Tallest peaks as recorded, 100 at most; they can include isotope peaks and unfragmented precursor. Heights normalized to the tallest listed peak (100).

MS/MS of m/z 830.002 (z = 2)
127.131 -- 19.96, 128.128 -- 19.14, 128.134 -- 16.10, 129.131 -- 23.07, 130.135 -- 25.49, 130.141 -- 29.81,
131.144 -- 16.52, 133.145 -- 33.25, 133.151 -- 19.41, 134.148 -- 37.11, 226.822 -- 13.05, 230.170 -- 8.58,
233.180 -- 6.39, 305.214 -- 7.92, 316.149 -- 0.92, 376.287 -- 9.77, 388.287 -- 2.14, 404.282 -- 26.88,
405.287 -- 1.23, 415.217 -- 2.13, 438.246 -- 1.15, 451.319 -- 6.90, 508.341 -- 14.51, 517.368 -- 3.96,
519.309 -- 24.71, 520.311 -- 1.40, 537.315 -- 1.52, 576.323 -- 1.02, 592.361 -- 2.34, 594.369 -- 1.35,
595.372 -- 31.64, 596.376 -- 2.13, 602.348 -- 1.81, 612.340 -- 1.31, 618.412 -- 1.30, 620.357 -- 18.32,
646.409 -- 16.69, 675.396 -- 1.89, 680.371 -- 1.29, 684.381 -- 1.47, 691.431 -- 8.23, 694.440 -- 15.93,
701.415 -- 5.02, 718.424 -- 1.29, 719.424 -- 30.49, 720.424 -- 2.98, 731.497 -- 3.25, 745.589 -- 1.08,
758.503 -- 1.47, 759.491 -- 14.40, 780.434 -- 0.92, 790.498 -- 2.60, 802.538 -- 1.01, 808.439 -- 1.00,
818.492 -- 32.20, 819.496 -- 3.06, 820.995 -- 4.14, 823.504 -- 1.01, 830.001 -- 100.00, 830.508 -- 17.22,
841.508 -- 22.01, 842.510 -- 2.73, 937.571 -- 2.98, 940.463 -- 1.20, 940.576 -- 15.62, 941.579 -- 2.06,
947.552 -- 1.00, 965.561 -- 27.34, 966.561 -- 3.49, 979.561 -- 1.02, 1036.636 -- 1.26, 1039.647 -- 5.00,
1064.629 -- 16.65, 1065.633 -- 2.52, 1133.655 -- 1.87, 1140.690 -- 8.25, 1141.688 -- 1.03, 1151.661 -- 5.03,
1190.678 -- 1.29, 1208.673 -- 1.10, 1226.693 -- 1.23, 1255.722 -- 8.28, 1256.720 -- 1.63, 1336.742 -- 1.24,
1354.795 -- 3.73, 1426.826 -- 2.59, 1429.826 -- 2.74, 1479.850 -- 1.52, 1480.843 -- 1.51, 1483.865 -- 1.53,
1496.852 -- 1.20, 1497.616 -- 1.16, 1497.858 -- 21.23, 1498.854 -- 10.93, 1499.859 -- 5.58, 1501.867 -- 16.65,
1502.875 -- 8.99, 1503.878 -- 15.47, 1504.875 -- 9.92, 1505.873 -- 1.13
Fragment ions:
451.319: y1
508.341: y2
595.372: y3
694.440: y4
841.508: y5
940.576: y6
1039.647: y7
1140.690: y8
1255.722: y9
404.282: b1
519.309: b2
620.357: b3
719.424: b4
818.492: b5
965.561: b6
1064.629: b7
1151.661: b8
1208.673: b9
823.504: y5-H2O
602.348: b3-H2O
701.415: b4-H2O
947.552: b6-H2O
1133.655: b8-H2O
1190.678: b9-H2O
376.287: a1
592.361: a3
691.431: a4
790.498: a5
937.571: a6
1036.636: a7
820.995: precursor-H2O++
830.001: precursor++
316.149: internal DTV
415.217: internal DTVV
305.214: whole tag
127.131: reporter ion
128.128: reporter ion
128.134: reporter ion
129.131: reporter ion
130.135: reporter ion
130.141: reporter ion
131.144: reporter ion
133.145: reporter ion
133.151: reporter ion
134.148: reporter ion
405.287: b1 M+1
520.311: b2 M+1
596.376: y3 M+1
720.424: b4 M+1
819.496: b5 M+1
830.508: precursor++ M+1
842.510: y5 M+1
941.579: y6 M+1
966.561: b6 M+1
1065.633: b7 M+1
1141.688: y8 M+1
1256.720: y9 M+1
Interpretation: [TMTpro]-VDTVVFVSGK[TMTpro] (0.99)
Modified residues: a TMTpro tag on the N-terminus and a TMTpro tag on K10 | Chemical formula: C64[13C]14H129N13[15N]4O21 | Monoisotopic mass: 1657.9900 Da | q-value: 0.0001 | From protein: oxoglutarate dehydrogenase (succinyl-transferring) (sucA, Q6MJP2) | Organism: Bdellovibrio bacteriovorus | Order taken from the database: none

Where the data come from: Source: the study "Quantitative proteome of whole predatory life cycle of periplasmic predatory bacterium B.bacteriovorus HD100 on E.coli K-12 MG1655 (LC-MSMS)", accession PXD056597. The sample was taken from Bdellovibrio bacteriovorus HD100. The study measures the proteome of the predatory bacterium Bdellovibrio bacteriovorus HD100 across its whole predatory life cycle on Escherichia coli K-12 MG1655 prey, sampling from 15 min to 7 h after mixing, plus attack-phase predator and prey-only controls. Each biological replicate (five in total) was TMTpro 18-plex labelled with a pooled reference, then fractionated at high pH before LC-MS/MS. Sample details: strain: HD100 and K-12 MG1655; material: cell pellet; genotype: wild type; medium: Ca/HEPES buffer. Proteins were proteolysed with trypsin. Mass spectrometer used: Orbitrap Fusion Lumos.